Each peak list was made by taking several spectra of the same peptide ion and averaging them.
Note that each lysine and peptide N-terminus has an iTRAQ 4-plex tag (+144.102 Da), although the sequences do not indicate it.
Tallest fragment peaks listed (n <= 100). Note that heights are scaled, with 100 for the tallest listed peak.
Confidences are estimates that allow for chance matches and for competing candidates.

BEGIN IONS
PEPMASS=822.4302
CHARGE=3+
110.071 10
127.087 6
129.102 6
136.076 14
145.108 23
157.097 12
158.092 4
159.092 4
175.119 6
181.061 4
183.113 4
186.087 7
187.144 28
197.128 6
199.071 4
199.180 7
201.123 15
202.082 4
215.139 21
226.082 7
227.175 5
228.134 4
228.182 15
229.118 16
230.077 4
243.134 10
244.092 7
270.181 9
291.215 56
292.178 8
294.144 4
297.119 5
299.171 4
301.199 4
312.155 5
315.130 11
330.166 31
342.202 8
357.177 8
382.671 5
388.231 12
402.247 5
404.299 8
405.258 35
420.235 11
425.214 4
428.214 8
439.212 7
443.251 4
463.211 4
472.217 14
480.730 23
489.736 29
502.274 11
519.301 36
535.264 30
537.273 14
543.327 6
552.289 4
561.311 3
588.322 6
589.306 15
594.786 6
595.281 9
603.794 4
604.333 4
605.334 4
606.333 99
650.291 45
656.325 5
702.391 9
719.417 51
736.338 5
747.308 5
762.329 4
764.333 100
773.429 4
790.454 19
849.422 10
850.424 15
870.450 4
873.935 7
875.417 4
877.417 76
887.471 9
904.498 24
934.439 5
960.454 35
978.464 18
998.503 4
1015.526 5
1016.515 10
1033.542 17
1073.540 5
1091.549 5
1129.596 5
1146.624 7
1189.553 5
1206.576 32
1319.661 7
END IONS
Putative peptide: FQDDNITIDIIENALSNNK - secure
Theoretical neutral mass: 2464.2689 Da; Taxon: Plasmodium falciparum
Interpreted peaks:
291.215,y1
405.258,y2
519.301,y3
606.333,y4
719.417,y5
790.454,y6
904.498,y7
1033.542,y8
1146.624,y9
292.178,b1
420.235,b2
535.264,b3
650.291,b4
764.333,b5
877.417,b6
978.464,b7
1091.549,b8
1206.576,b9
1319.661,b10
388.231,y2-17
502.274,y3-17
588.322,y4-18
589.306,y4-17
702.391,y5-17
773.429,y6-17
887.471,y7-17
1015.526,y8-18
1016.515,y8-17
1129.596,y9-17
747.308,b5-17
960.454,b7-18
1073.540,b8-18
1189.553,b9-17
736.338,a5
849.422,a6
158.092,NA-28 internal
183.113,LS-18 internal
186.087,NA internal
187.144,IT-28 internal
197.128,IT-18 internal
199.180,II-28 internal
201.123,LS internal
202.082,SN internal
215.139,IT internal
227.175,II internal
228.134,NI internal
229.118,ID internal
230.077,DN internal
243.134,IE internal
244.092,QD internal
297.119,ENA-18 internal
299.171,NAL internal
312.155,TID-18 internal
315.130,ENA internal
330.166,TID internal
342.202,IDI internal
357.177,IEN internal
428.214,IENA internal
443.251,ITID internal
145.108,intact tag

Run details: Origin (species): Plasmodium falciparum. The technique used to fragment the peptides was HCD.